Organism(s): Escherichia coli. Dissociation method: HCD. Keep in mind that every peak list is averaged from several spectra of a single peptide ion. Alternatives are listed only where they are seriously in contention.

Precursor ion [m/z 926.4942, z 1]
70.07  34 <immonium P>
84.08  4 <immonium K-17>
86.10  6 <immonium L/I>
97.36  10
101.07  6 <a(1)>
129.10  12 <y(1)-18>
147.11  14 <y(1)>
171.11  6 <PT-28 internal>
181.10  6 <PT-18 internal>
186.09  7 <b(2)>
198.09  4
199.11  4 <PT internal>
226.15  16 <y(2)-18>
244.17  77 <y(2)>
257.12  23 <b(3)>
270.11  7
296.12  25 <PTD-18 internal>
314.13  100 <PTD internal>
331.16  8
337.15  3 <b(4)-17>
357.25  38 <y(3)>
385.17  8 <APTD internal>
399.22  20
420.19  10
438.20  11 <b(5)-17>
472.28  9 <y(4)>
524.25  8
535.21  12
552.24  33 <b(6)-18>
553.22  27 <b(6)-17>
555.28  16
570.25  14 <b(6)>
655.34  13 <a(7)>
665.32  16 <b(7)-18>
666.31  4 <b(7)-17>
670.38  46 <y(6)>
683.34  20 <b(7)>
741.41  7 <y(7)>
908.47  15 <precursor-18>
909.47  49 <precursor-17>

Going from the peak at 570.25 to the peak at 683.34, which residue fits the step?
Delta = 113.09; match: leucine or isoleucine (L/I) (residue mass 113.08).

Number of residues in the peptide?
Its length is 9 residues.

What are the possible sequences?
QGAPTDLPK (prob. 99%)

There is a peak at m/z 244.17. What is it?
The signal at m/z 244.17 corresponds to y(2), namely the last 2 residues (PK), charge 1+.

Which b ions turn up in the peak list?
b2, b3, b6 and b7.